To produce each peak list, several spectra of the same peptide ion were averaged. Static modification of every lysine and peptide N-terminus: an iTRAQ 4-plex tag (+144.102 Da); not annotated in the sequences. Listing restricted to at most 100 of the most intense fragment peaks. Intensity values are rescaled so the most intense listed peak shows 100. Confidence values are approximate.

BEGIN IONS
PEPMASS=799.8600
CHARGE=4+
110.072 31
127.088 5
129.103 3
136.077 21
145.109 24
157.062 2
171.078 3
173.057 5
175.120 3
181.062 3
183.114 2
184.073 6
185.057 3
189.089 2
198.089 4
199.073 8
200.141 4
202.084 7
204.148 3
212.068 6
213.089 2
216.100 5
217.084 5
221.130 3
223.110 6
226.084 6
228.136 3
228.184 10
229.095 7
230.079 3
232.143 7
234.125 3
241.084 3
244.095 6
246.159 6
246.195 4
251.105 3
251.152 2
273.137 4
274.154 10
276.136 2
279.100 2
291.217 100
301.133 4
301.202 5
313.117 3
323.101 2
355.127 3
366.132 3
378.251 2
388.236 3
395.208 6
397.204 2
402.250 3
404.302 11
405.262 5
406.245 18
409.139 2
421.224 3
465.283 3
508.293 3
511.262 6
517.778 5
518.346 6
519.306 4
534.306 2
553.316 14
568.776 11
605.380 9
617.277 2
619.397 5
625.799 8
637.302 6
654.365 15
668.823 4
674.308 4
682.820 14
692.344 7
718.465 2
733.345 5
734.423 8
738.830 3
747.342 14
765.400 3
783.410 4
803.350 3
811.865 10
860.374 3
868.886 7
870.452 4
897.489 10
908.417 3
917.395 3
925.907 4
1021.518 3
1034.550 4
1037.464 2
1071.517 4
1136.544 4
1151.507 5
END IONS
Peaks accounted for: 145.11 -> cleaved tag; 184.07 -> SN-H2O internal; 189.09 -> TD-CO internal; 198.09 -> QS-H2O internal; 199.07 -> TD-H2O internal; 202.08 -> SN internal; 216.10 -> QS internal; 217.08 -> TD internal; 226.08 -> NE-H2O internal; 229.10 -> NN internal; 230.08 -> DN internal; 244.10 -> NE internal; 246.16 -> a(1)+; 274.15 -> b(1)+; 276.14 -> FQ internal; 291.22 -> y(1)+; 388.24 -> y(2)-H2O+; 397.20 -> b(5)++; 406.25 -> y(2)+; 421.22 -> b(2)+; 511.26 -> b(7)++; 553.32 -> y(3)+; 568.78 -> b(8)++; 625.80 -> b(9)++; 637.30 -> b(4)+; 654.37 -> y(4)+; 674.31 -> b(10)-NH3++; 682.82 -> b(10)++; 738.83 -> b(11)-NH3++; 747.34 -> b(11)++; 765.40 -> y(5)-H2O+; 783.41 -> y(5)+; 803.35 -> b(12)-NH3++; 811.87 -> b(12)++; 860.37 -> b(13)-NH3++; 868.89 -> b(13)++; 917.40 -> b(14)-NH3++; 925.91 -> b(14)++; 1021.52 -> b(7)+; 1071.52 -> y(8)+; 1136.54 -> b(8)+
Best candidate: EFTDRLDDNNEENNFQSNSETFDK, probability 99%
Explained intensity: 56% | Cleavages seen: 18 of 23 | Order not shown by the fragments: T3-D4, L6-D7, F15-Q16, S17-S19

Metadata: The sample was taken from Plasmodium falciparum. Fragmentation type: HCD.